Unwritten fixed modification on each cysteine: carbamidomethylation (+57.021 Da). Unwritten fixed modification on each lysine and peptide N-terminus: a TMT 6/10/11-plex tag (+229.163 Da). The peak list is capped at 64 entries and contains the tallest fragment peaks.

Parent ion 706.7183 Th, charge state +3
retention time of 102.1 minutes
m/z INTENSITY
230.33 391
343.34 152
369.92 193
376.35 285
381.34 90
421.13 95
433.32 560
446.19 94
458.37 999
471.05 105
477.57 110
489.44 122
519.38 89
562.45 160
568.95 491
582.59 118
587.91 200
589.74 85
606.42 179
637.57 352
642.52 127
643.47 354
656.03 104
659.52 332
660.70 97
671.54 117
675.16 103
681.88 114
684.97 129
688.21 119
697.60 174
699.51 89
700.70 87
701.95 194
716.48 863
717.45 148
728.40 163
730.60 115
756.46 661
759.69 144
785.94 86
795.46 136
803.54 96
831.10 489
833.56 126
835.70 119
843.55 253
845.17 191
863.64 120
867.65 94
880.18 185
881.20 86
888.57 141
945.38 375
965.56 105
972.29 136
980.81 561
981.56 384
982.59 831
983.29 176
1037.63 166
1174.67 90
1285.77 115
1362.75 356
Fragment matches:
376.35,y1 +K
433.32,y2 +G
562.45,y3 +E
659.52,y4 +P
716.48,y5 +G
1037.63,y8 +AVE(na)
519.38,y8^2
568.95,y9^2 +V
1362.75,y11 +PE
681.88,y11^2
795.46,y13^2 +NI
831.10,y14^2 +A
888.57,y15^2 +D
343.34,b1 +L
458.37,b2 +D
643.47,b4 +AN
756.46,b5 +I
982.59,b7 +PE
701.95,b11^2
730.60,b12^2 +G
843.55,b14^2 +PE
965.56,b7-NH3
660.70,y4+i
717.45,y5+i
Putative IDs:
  LDANIPEVAVEGPEGK plus a sodium ion in place of a proton (+21.982 Da), site not determined (confidence 0.90)
Protein: AHNAK nucleoprotein (Ahnak, E9Q616) | Residues: 2337-2352 | Protein's organism: Mus musculus | Measured neutral mass: 2117.133 Da

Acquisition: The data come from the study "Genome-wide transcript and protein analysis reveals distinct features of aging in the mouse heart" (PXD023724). Source organism: Mus musculus. Cross-sectional aging study of hearts from genetically diverse Diversity Outbred mice at 6, 12 and 18 months of age, combining transcriptome and TMT proteome data to find age-related changes and genetic loci modulating them. Ten mice of mixed age and sex were labelled per TMT 10-plex batch, and each batch was fractionated. Recorded for this sample: strain: Diversity Outbred; material: heart; mixed in run: 10 mice of ages 6, 12 and 18 months, both sexes. Digestion was done with trypsin. MS instrument: Orbitrap Fusion | fragmentation: CID. Fragment m/z values are accurate only to about 0.5.